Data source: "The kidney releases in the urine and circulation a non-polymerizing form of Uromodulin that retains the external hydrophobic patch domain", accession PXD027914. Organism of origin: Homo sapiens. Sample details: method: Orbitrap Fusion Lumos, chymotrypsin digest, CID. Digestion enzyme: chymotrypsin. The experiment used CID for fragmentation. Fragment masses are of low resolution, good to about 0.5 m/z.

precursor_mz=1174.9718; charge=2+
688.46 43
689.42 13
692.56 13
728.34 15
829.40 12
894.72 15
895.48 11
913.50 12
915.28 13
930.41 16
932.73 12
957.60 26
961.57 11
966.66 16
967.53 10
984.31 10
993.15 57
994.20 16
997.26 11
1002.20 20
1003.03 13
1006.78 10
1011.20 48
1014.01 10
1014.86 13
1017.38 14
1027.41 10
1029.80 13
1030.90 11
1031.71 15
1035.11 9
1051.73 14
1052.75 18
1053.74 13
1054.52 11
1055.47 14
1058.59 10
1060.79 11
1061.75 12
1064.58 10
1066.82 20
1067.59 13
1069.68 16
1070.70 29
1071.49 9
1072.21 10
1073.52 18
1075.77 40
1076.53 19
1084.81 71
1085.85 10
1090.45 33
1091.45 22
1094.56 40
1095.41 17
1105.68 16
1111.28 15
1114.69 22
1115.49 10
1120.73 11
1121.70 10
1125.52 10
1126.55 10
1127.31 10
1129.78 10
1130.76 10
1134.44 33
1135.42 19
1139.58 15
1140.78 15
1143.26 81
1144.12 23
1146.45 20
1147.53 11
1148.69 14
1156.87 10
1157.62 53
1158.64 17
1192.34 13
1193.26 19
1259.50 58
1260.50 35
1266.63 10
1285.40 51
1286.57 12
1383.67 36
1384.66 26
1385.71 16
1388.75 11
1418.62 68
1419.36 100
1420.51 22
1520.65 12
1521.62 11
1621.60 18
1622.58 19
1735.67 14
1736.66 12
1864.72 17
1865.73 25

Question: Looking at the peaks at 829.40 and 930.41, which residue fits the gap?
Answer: Gap: 101.01 | Match: threonine (T) | Residue mass: 101.05

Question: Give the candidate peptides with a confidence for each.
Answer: GFC[+57.0215]PM[+15.9949]AAHEEIC[+57.0215]TTNEGVM[+15.9949]Y
Estimated probability: 99%

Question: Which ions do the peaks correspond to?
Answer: b12 (1419.36); b11 (1259.50); y17^2 (993.15); b18^2 (1011.20); b11 isotope (1260.50); y9 (1090.45); y9 isotope (1091.45); b12 isotope (1420.51); b10 (1146.45); b14 isotope (1622.58); b14 (1621.60); b16 (1864.72); y8 (930.41); y6 (728.34); b9 (1017.38); b15 (1735.67); y7 (829.40); b15 isotope (1736.66); b13 (1520.65); b13 isotope (1521.62); b10 isotope (1147.53)

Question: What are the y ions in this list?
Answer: y6, y7, y8, y9 and y17.

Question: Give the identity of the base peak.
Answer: The annotation at m/z 1419.36 is b12, which stands for the first 12 residues (GFCPMAAHEEIC), charge 1+.

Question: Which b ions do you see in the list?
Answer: b9, b10, b11, b12, b13, b14, b15, b16 and b18.